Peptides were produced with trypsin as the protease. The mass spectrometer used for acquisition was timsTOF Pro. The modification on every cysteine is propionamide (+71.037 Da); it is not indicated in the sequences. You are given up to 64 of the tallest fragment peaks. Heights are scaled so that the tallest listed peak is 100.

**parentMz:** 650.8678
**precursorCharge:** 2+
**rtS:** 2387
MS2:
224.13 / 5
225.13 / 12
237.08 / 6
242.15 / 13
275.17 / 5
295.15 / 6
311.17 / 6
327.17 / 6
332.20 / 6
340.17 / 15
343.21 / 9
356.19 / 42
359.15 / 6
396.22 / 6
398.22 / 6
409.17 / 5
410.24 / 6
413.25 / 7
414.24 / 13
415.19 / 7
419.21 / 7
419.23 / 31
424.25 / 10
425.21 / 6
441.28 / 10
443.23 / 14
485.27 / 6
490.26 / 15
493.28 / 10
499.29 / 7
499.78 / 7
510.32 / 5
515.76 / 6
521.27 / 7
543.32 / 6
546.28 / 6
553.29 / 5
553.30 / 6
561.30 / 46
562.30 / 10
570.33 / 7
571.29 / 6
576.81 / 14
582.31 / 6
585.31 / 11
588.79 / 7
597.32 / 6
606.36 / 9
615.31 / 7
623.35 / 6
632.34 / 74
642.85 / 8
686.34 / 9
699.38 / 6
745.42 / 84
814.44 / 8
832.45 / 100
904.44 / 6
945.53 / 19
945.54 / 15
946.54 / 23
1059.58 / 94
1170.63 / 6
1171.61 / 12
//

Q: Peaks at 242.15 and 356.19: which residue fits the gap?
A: Observed difference: 114.04. Matching residue: asparagine (N). Residue mass: 114.04.

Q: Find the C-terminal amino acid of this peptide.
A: Lysine, written K.

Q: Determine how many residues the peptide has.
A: The peptide is 14 residues long.

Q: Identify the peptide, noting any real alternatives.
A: LQNISLAAASGGAK - 99%

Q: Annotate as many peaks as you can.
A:
mz,ion
832.45,y10
1059.58,y12
745.42,y9
632.34,y8
561.30,y7
356.19,b3
419.23,y5
490.26,y6
945.54,y11
443.23,internal QNIS
242.15,b2
225.13,b2-17
585.31,y13-18(2+)
814.44,y10-18
615.31,y8-17
1170.63,y13-17
332.20,y4
275.17,y3